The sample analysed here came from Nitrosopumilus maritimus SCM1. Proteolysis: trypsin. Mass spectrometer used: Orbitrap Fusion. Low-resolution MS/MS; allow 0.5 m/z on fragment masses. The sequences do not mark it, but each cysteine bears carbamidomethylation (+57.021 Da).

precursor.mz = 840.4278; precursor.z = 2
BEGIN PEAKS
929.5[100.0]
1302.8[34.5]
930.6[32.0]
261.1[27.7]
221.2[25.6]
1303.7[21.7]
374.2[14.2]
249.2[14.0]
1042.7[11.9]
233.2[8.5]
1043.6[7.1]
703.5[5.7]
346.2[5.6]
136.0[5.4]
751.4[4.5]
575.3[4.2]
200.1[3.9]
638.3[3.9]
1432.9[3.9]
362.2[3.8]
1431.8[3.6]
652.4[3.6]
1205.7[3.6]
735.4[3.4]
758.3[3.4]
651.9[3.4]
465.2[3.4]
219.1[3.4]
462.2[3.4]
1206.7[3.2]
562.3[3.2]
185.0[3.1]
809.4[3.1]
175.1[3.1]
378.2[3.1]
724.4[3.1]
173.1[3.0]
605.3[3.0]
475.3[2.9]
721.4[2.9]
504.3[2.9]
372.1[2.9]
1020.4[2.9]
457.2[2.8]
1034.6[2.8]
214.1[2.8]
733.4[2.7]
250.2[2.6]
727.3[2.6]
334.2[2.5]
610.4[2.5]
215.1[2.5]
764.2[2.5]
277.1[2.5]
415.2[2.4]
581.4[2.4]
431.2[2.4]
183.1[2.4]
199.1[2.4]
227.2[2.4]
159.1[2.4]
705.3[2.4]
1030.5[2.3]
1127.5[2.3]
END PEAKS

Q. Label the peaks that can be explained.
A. y1 175.1, y3 462.2, y4 575.3, y5 703.5, y7 929.5, y7²⁺ 465.2, y8 1042.7, y9 1205.7, y10 1302.8, y10²⁺ 651.9, y11 1431.8, b2 249.2, b3 378.2, b4 475.3, b5 638.3, b6 751.4, b4-H2O 457.2, b6-H2O 733.4, a2 221.2, a5 610.4, immonium Y 136.0, immonium W 159.1, y7 M+1 930.6, y8 M+1 1043.6, y9 M+1 1206.7, y10 M+1 1303.7, y11 M+1 1432.9

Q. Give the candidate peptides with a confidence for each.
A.
* TFEPYIPEQITWR | 0.99

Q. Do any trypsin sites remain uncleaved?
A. There are none.

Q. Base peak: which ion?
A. For m/z 929.5, the assignment is y7: the last 7 residues (PEQITWR), charge 1+.

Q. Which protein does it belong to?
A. Asparagine synthase (Nmar_0935, A9A2C0), residues 236 to 248.

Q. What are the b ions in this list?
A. b2, b3, b4, b5 and b6.